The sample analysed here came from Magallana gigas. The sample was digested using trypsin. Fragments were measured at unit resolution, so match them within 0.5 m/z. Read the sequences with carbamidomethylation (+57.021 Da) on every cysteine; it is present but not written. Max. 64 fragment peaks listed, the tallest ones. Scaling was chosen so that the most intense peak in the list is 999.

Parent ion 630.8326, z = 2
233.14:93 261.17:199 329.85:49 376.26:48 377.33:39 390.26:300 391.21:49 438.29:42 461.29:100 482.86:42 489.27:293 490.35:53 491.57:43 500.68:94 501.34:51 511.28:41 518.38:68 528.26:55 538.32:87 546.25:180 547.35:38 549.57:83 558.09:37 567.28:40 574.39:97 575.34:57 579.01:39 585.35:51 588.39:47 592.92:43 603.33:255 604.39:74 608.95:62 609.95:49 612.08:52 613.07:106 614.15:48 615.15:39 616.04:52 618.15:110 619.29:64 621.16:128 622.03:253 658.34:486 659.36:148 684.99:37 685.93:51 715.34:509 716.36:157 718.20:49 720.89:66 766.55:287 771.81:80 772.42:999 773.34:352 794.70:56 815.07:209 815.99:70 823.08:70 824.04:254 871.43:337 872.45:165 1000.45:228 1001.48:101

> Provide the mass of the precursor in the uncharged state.
Evaluating 2 × (m/z − 1.00728) gives 1259.651 Da.

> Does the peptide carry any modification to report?
No modification to report.

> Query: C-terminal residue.
Arginine, symbol R.

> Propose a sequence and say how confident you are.
LFEVGGPPSTTR [0.99]

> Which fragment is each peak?
658.34 = y6, 329.85 = y6(2+), 715.34 = y7, 772.42 = y8, 871.43 = y9, 1000.45 = y10, 500.68 = y10(2+), 574.39 = y11(2+), 261.17 = b2, 390.26 = b3, 489.27 = b4, 546.25 = b5, 603.33 = b6, 528.26 = b5-H2O, 585.35 = b6-H2O, 233.14 = a2, 461.29 = a4, 518.38 = a5, 622.03 = parent-H2O(2+), 391.21 = b3 isotope, 490.35 = b4 isotope, 547.35 = b5 isotope, 604.39 = b6 isotope, 659.36 = y6 isotope, 716.36 = y7 isotope, 773.34 = y8 isotope, 872.45 = y9 isotope, 1001.48 = y10 isotope